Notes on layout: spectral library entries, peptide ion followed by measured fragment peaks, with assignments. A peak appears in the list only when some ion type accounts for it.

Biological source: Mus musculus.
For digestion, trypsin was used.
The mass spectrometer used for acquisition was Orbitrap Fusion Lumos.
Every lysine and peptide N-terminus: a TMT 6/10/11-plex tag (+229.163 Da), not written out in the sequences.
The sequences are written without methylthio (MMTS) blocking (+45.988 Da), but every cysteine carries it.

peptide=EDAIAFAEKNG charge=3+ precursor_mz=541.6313
[102.055,2] [imm E];
[120.081,60] [imm F];
[172.071,4] [y2-H2O];
[173.056,5] [y2-NH3];
[173.092,3] [internal AE-CO];
[190.082,6] [y2];
[191.118,9] [internal AF-CO];
[201.087,4] [internal AE];
[219.113,6] [internal AF];
[230.170,25] [intact tag];
[331.218,1] [a1];
[359.213,3] [b1];
[469.297,3] [internal EK-H2O];
[474.239,23] [b2];
[487.307,12] [internal EK];
[517.281,5] [a3];
[529.329,2] [y3-H2O];
[530.313,2] [y3-NH3];
[545.276,64] [b3];
[547.340,28] [y3];
[558.344,10] [internal AEK];
[630.366,10] [a4];
[658.361,69] [b4];
[676.382,24] [y4];
[701.403,5] [a5];
[705.412,4] [internal FAEK];
[717.405,9] [b9^2+];
[729.397,100] [b5];
[747.419,24] [y5];
[848.470,3] [a6];
[876.466,17] [b6];
[894.486,9] [y6];
[947.504,5] [b7];
[965.523,2] [y7];
[1076.542,2] [b8]
How sure: near certain, 99%

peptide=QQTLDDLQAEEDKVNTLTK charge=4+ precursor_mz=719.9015
[101.071,6] [imm Q];
[102.055,4] [imm E];
[201.087,3] [internal AE];
[201.123,5] [internal LD-CO];
[216.098,3] [internal NT];
[229.118,4] [internal LD];
[230.170,30] [intact tag];
[242.150,4] [internal LQ];
[344.145,5] [internal LDD];
[358.229,7] [b1];
[376.276,30] [y1];
[477.323,38] [y2];
[486.287,13] [b2];
[569.324,5] [y11^3+];
[587.335,24] [b3];
[590.407,16] [y3];
[631.416,16] [y7^2+];
[688.929,10] [y8^2+];
[691.455,10] [y4];
[700.419,14] [b4];
[731.377,4] [internal EEDK];
[744.446,8] [y9-H2O^2+];
[753.451,17] [y9^2+];
[805.498,17] [y5];
[808.966,6] [y10-H2O^2+];
[809.465,6] [y10-NH3^2+];
[815.446,16] [b5];
[817.971,23] [y10^2+];
[844.484,9] [y11-H2O^2+];
[844.981,11] [y11-NH3^2+];
[853.490,42] [y11^2+];
[904.566,5] [y6];
[908.514,5] [y12-H2O^2+];
[909.010,12] [y12-NH3^2+];
[912.460,3] [b6-H2O];
[913.450,4] [b6-NH3];
[917.519,12] [y12^2+];
[930.472,100] [b6];
[987.013,5] [b13^2+];
[987.516,7] [b13^2+ isotope];
[1036.547,3] [b14^2+];
[1043.556,25] [b7];
[1171.613,6] [b8]
How sure: near certain, 99%

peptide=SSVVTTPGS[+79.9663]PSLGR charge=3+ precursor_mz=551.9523
[155.081,5] [internal PG];
[157.097,3] [internal PS-CO];
[167.081,2] [internal PS-H2O];
[175.119,8] [y1];
[185.092,12] [internal PS];
[230.170,14] [intact tag];
[232.140,8] [y2];
[265.158,5] [y5^2+];
[299.669,40] [y6-H3PO4^2+];
[317.202,6] [b1];
[322.080,12] [internal PGS[+79.9663]];
[328.180,3] [y7-H3PO4^2+];
[345.225,5] [y3];
[376.239,2] [a2];
[376.706,16] [y8-H3PO4^2+];
[386.224,3] [b2-H2O];
[404.235,25] [b2];
[414.249,5] [y4-H2O];
[425.695,37] [y8^2+];
[432.257,8] [y4];
[475.308,20] [a3];
[485.293,5] [b3-H2O];
[503.303,100] [b3];
[511.299,4] [y5-H2O];
[529.310,70] [y5];
[574.377,8] [a4];
[598.331,14] [y6-H3PO4];
[602.371,67] [b4];
[655.353,36] [y7-H3PO4];
[675.425,3] [a5];
[685.409,57] [b5-H2O];
[696.308,3] [y6];
[703.419,36] [b5];
[752.406,85] [y8-H3PO4];
[753.329,7] [y7];
[776.472,6] [a6];
[786.456,15] [b6-H2O];
[804.467,15] [b6];
[850.382,24] [y8];
[853.453,6] [y9-H3PO4];
[954.500,6] [y10-H3PO4]
How sure: near certain, 99%

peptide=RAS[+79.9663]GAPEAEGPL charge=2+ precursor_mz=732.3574
[102.055,6] [imm E];
[155.081,20] [internal GP];
[187.071,4] [internal EG];
[199.108,7] [internal PE-CO];
[201.087,5] [internal EA];
[227.102,19] [internal PE];
[229.154,100] [y2];
[230.170,31] [intact tag];
[268.166,4] [y3-H2O];
[286.176,37] [y3];
[298.140,11] [internal APE];
[386.271,14] [b1];
[415.217,4] [y4];
[427.182,14] [internal PEAE];
[440.745,27] [b7-H3PO4^2+];
[457.308,5] [b2];
[468.246,4] [y5-H2O];
[476.264,14] [b8-H3PO4^2+];
[484.203,7] [internal PEAEG];
[489.734,24] [b7^2+];
[525.252,19] [b8^2+];
[526.330,36] [b3-H3PO4];
[540.786,32] [b9-H3PO4^2+];
[569.296,34] [b10-H3PO4^2+];
[583.352,8] [b4-H3PO4];
[589.774,23] [b9^2+];
[617.822,9] [b11-H3PO4^2+];
[618.284,15] [b10^2+];
[654.388,25] [b5-H3PO4];
[683.370,97] [parent-H3PO4^2+];
[694.341,6] [y7-H2O];
[712.350,11] [y7];
[724.371,14] [a5];
[735.338,6] [b5-NH3];
[752.365,36] [b5];
[880.483,23] [b7-H3PO4];
[951.521,19] [b8-H3PO4];
[978.460,13] [b7];
[1080.564,35] [b9-H3PO4];
[1137.584,48] [b10-H3PO4];
[1178.540,11] [b9];
[1235.559,7] [b10]
How sure: near certain, 99%

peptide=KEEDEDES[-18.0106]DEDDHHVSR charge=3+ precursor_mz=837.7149
[110.071,28] [imm H];
[175.119,15] [y1];
[209.139,5] [internal HV-CO];
[230.170,34] [intact tag];
[237.135,8] [internal HV];
[262.151,13] [y2];
[275.125,4] [internal HH];
[318.172,7] [y5^2+];
[358.739,13] [b2^2+];
[361.219,15] [y3];
[423.260,12] [b3^2+];
[480.773,61] [b4^2+];
[481.251,4] [y4-NH3];
[498.278,25] [y4];
[545.295,17] [b5^2+];
[587.427,6] [b1];
[589.744,8] [y10^2+];
[602.808,100] [b6^2+];
[617.325,4] [y5-H2O];
[635.337,96] [y5];
[667.329,53] [b7^2+];
[701.840,9] [b8^2+];
[702.342,14] [b8^2+ isotope];
[750.363,26] [y6];
[759.353,18] [b9^2+];
[759.855,24] [b9^2+ isotope];
[831.709,12] [parent-H2O^3+];
[832.044,51] [parent-NH3^3+];
[865.389,6] [y7];
[881.387,6] [b11^2+];
[881.888,12] [b11^2+ isotope];
[930.396,7] [b12-NH3^2+];
[938.901,20] [b12^2+];
[939.403,40] [b12^2+ isotope];
[960.538,9] [b4];
[976.423,4] [y8-H2O];
[994.432,19] [y8];
[998.927,4] [b13-NH3^2+];
[1007.432,4] [b13^2+];
[1109.458,7] [y9];
[1160.469,4] [y10-H2O];
[1161.467,6] [y10-H2O isotope];
[1178.484,50] [y10];
[1204.609,6] [b6];
[1307.520,7] [y11];
[1333.647,7] [b7]
How sure: very likely, 90%